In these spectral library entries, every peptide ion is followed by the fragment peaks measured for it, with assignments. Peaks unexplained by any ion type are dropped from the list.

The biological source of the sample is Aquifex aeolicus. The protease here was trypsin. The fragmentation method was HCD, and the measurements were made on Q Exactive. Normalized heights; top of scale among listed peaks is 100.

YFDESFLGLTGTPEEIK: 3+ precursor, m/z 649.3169
159.076 (14) = int. TG
171.112 (22) = int. LG
187.143 (20) = int. LT-CO
197.128 (17) = int. LT-H2O
215.139 (25) = int. LT
217.081 (10) = int. ES
227.101 (14) = int. PE
233.165 (13) = int. FL-CO
235.107 (11) = int. SF
243.133 (14) = int. EI
245.076 (16) = int. DE
254.150 (9) = int. GLT-H2O
260.196 (22) = y2
261.158 (17) = int. FL
263.102 (11) = int. FD
272.161 (11) = int. GLT
283.143 (80) = a2
308.171 (18) = y5 2+
311.138 (18) = b2
314.099 (13) = int. DES-H2O
332.110 (17) = int. DES
349.688 (11) = y6-H2O 2+
356.144 (35) = int. PEE
371.227 (14) = y3-H2O
389.239 (9) = y3
392.143 (9) = int. FDE
426.163 (16) = b3
428.725 (9) = y8-H2O 2+
469.230 (17) = int. PEEI
479.179 (16) = int. FDES
513.779 (13) = y10-H2O 2+
518.284 (11) = y4
615.336 (100) = y5
642.249 (14) = b5
716.383 (27) = y6
755.396 (20) = y7-H2O
773.403 (96) = y7
789.313 (15) = b6
856.438 (34) = y8-H2O
874.450 (86) = y8
941.401 (10) = b8-H2O
959.416 (16) = b8
987.536 (16) = y9
1026.543 (43) = y10-H2O
1044.553 (34) = y10
1139.625 (10) = y11-H2O
Estimated probability: 99%

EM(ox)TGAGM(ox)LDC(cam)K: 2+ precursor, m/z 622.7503
259.074 (100) = b2-H2O
277.086 (32) = b2
307.144 (68) = y2
417.144 (26) = b4-H2O
422.170 (35) = y3
675.312 (52) = y6-CH4SO
739.314 (96) = y6
803.375 (47) = y8-CH4SO
810.351 (53) = y7
867.372 (52) = y8
904.427 (34) = y9-CH4SO
968.418 (58) = y9
Estimated probability: 99%